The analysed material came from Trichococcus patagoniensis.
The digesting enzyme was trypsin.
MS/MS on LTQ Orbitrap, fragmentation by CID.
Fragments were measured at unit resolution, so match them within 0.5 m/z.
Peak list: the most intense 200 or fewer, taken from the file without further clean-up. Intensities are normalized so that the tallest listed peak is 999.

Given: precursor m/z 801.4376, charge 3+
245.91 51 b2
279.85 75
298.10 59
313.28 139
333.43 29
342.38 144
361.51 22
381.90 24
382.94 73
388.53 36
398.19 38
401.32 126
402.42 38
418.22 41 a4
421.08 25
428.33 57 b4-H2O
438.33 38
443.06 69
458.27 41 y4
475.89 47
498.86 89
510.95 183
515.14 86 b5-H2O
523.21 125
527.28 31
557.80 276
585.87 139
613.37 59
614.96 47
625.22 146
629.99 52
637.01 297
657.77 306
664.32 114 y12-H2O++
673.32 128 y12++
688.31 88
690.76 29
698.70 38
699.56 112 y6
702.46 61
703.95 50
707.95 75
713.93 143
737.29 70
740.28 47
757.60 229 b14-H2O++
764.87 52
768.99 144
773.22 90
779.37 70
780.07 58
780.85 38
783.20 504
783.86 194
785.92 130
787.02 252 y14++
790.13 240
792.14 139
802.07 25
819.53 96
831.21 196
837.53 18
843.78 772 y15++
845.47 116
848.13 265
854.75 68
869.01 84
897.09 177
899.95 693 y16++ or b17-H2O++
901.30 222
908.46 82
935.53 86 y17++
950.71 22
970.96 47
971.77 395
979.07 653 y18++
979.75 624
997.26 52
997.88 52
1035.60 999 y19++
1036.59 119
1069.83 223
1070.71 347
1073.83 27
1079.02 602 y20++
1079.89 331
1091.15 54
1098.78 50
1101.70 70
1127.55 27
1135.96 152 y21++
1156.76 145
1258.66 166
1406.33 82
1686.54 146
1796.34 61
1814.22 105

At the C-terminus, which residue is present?
K = lysine.

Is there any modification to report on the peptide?
No modifications to list.

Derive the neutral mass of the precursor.
By the relation M = (m/z − 1.00728) × 3, M is 2401.291 Da.

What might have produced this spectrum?
MNSISAILNLTEDETALKPLTK (prob. 0.99)

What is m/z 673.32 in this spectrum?
The ion at m/z 673.32 is y12++, corresponding to the last 12 residues (TEDETALKPLTK), charge 2+.

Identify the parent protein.
Glucose-1-phosphate adenylyltransferase (C8U37_105120, A0A2T5IN24), residues 3 to 24.

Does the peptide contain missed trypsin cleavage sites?
The peptide contains none.